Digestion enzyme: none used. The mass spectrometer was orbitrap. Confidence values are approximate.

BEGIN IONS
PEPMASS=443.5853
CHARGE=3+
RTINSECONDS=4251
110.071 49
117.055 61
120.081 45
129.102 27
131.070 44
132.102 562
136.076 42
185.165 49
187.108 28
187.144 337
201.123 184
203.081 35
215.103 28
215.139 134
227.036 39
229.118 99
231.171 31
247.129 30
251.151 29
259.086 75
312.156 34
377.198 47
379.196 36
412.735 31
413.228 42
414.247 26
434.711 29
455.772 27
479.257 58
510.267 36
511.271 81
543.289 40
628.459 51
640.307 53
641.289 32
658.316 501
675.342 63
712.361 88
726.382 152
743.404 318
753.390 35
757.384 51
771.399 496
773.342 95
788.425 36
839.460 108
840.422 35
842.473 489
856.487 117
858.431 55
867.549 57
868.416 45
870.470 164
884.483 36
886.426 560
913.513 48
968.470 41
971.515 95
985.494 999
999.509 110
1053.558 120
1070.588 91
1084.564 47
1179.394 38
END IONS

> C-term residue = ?
Leucine or isoleucine, i.e. L/I.

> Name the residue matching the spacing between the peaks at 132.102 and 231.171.
Difference 99.069, in line with valine (V) (residue mass 99.068).

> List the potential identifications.
REKEDLVDLVL
Confidence: high

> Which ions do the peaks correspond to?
{"y(1)": 132.102, "y(2)": 231.171, "b(6)-H2O++": 377.198, "b(3)": 414.247, "b(4)": 543.289, "b(5)-H2O": 640.307, "b(5)-NH3": 641.289, "b(5)": 658.316, "a(6)": 743.404, "b(6)-H2O": 753.390, "b(6)": 771.399, "a(7)": 842.473, "b(7)": 870.470, "b(8)-NH3": 968.470, "b(8)": 985.494}